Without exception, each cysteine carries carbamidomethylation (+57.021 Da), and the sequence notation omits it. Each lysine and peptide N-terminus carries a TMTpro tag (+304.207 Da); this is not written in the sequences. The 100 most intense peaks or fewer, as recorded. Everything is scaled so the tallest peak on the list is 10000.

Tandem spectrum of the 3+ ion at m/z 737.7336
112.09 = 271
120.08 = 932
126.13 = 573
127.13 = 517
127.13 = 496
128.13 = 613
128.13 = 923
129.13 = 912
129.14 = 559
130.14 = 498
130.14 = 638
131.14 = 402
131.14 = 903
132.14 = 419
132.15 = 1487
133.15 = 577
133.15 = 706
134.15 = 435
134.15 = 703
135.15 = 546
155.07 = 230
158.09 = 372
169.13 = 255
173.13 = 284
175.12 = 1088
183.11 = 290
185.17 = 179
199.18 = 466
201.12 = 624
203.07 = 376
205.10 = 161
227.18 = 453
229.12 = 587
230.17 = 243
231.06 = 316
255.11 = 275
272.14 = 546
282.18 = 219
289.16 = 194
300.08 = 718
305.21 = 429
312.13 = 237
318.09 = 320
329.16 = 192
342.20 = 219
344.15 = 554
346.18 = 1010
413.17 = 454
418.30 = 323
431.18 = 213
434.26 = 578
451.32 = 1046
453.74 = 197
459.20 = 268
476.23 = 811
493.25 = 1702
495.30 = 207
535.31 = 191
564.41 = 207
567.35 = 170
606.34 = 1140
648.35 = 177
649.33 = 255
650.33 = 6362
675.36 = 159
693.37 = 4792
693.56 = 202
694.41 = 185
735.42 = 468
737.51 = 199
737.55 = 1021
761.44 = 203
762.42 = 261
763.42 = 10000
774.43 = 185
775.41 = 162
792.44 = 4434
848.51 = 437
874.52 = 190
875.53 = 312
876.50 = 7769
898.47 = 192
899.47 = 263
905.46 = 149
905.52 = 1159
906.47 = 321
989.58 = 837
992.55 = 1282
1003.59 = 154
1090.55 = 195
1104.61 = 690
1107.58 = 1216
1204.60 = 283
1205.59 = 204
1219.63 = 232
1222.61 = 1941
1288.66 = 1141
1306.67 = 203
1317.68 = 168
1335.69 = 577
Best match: ETDLLLDDSLVSIFGNR
Certainty: 0.99
Mods: only the fixed ones | Error: +1.6 ppm | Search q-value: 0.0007 | From protein: Peroxiredoxin-5, mitochondrial (PRDX5, P30044) | Observed mass: 2210.179 Da | Stretches of unproven order: none
Interpreted peaks: 763.42 [b4], 876.50 [b5], 650.33 [b3], 693.37 [y6], 792.44 [y7], 1222.61 [y11], 493.25 [y4], 132.15 [reporter], 992.55 [y9], 1107.58 [y10], 905.52 [y8], 1288.66 [b9-18], 606.34 [y5], 175.12 [y1], 346.18 [y3], 120.08 [F immonium], 128.13 [reporter], 129.13 [reporter], 131.14 [reporter], 989.58 [b6], 476.23 [y4-17], 300.08 [int DDS-18], 133.15 [reporter], 134.15 [reporter], 1104.61 [b7], 130.14 [reporter], 201.12 [int SL], 128.13 [reporter], 229.12 [int DL], 434.26 [b1], 133.15 [reporter], 1335.69 [y12], 126.13 [reporter], 129.14 [reporter], 344.15 [int LDD], 135.15 [reporter], 272.14 [y2-17], 127.13 [reporter], 130.14 [reporter], 127.13 [reporter], 735.42 [a4], 199.18 [int LL-28], 227.18 [int LL], 848.51 [a5], 134.15 [reporter], 305.21 [intact tag], 132.14 [reporter], 131.14 [reporter], 203.07 [int DS], 158.09 [y1-17], 318.09 [int DDS], 231.06 [int DD], 183.11 [int SL-18], 173.13 [int SL-28], 1204.60 [y11-18], 112.09 [R-17 immonium], 1219.63 [b8], 342.20 [int DLL], 431.18 [int LDDS], 1306.67 [b9], 1090.55 [y10-17], 289.16 [y2], 329.16 [y3-17], 535.31 [b2], 774.43 [y7-18], 1317.68 [y12-18], 775.41 [y7-17], 205.10 [int FG], 675.36 [y6-18]

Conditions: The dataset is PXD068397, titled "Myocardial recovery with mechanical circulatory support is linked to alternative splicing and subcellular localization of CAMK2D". Derived from Homo sapiens. Enzyme: trypsin. Recorded on Q Exactive HF-X. Fragment peaks have been charge-reduced to 1+ wherever their charge could be determined.